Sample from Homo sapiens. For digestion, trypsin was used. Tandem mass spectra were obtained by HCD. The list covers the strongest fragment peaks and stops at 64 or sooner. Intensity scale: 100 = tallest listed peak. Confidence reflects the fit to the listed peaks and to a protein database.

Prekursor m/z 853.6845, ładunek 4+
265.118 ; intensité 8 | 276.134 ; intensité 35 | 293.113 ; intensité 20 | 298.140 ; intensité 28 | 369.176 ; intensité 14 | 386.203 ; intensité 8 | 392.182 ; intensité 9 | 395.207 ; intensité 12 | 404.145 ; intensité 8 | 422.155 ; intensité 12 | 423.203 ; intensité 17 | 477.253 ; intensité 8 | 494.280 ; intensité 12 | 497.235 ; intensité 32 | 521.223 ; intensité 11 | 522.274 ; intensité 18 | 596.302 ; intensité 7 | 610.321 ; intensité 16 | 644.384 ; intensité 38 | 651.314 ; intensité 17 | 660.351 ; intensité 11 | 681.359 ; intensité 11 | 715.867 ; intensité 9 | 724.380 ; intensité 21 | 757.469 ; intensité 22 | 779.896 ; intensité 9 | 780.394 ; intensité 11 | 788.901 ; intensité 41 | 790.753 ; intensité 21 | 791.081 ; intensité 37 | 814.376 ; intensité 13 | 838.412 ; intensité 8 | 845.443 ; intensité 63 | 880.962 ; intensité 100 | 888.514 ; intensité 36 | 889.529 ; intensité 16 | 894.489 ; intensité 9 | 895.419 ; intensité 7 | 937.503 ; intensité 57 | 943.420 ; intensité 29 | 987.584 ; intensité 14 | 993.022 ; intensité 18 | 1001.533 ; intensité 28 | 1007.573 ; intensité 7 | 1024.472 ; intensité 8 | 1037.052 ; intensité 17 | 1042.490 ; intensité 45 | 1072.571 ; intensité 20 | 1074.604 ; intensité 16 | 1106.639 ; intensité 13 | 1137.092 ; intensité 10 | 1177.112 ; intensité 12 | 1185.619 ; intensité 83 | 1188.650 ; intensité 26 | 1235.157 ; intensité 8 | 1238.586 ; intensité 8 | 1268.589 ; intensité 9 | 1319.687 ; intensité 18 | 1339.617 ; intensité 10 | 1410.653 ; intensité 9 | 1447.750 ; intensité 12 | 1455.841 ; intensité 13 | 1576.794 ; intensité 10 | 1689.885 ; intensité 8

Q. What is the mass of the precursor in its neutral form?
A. 3410.709 Da, found by subtracting 1.00728 from the m/z and multiplying the difference by 4.

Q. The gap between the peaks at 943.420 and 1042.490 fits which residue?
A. The difference is 99.070, which corresponds to valine (V), residue mass 99.068.

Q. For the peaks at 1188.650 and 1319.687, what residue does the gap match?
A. The distance between the peaks is 131.037, which fits the residue mass of methionine (M), 131.040.

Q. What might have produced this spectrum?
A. GFAFVEYEVPEAAQLALEQMNSVMLGGRNIK
Chance of being right: 0.99
Lower-ranked matches: n/a

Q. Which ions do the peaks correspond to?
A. internal EY-CO at 265.118, b3 at 276.134, internal EY at 293.113, internal PEA at 298.140, internal PEAA at 369.176, internal VEY at 392.182, a4 at 395.207, internal EYE-H2O at 404.145, internal EYE at 422.155, b4 at 423.203, a5 at 494.280, internal PEAAQ at 497.235, internal VEYE at 521.223, b5 at 522.274, internal PEAAQL at 610.321, y6 at 644.384, b6 at 651.314, y12 2+ at 660.351, y13-NH3 2+ at 715.867, y13 2+ at 724.380, y7 at 757.469, y14-H2O 2+ at 779.896, y14-NH3 2+ at 780.394, y14 2+ at 788.901, y22 3+ at 790.753, y22 3+ M+1 at 791.081, b7 at 814.376, y15 2+ at 845.443, y16 2+ at 880.962, y8 at 888.514, y17 2+ at 937.503, b8 at 943.420, y9 at 987.584, y18-NH3 2+ at 993.022, y18 2+ at 1001.533, b9-H2O at 1024.472, y19 2+ at 1037.052, b9 at 1042.490, y20 2+ at 1072.571, y10 at 1074.604, y21 2+ at 1137.092, y22-NH3 2+ at 1177.112, y22 2+ at 1185.619, y11 at 1188.650, y23 2+ at 1235.157, b11 at 1268.589, y12 at 1319.687, b12 at 1339.617, b13 at 1410.653, y13 at 1447.750, y14 at 1576.794, y15 at 1689.885
Probable co-eluting peptide: HAQPALLYLVPAC[Carbamidomethyl]IGFPVLVALAK/3 at m/z 854.50, with b8 at 894.489, b9 at 1007.573, b10 at 1106.639, y14 at 1455.841